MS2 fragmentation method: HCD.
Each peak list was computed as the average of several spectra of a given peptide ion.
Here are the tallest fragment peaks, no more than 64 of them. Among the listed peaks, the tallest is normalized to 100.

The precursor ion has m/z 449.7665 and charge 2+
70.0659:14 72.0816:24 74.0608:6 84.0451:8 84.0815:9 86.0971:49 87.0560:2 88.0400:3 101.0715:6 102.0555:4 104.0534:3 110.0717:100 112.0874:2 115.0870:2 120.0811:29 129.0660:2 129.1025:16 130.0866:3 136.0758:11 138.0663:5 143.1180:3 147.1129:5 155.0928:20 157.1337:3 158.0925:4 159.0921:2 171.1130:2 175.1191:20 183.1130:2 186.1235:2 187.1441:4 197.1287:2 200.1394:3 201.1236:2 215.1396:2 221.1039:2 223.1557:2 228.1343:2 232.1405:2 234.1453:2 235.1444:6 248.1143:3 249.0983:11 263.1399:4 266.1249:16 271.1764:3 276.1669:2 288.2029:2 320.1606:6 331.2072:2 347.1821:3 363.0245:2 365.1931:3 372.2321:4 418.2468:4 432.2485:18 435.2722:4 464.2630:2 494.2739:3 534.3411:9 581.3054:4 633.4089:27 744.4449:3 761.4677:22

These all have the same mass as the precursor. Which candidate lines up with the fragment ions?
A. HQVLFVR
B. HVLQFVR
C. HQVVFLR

C (HQVVFLR).

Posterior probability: 0.99
Ions assigned:
m/z 110.0717: imm. H
m/z 86.0971: imm. L/I
m/z 120.0811: imm. F
m/z 633.4089: y5+
m/z 72.0816: imm. V
m/z 761.4677: y6+
m/z 175.1191: y1+
m/z 266.1249: b2+
m/z 249.0983: b2-NH3+
m/z 534.3411: y4+
m/z 84.0451: imm. Q-NH3
m/z 101.0715: imm. Q
m/z 435.2722: y3+
m/z 418.2468: y3-NH3+
m/z 158.0925: y1-NH3+
m/z 271.1764: y2-NH3+
m/z 347.1821: b3-H2O+
m/z 200.1394: int. QV-CO
m/z 248.1143: b2-H2O+
m/z 365.1931: b3+
m/z 744.4449: y6-NH3+
m/z 112.0874: imm. R-NH3
m/z 288.2029: y2+
m/z 228.1343: int. QV
m/z 464.2630: b4+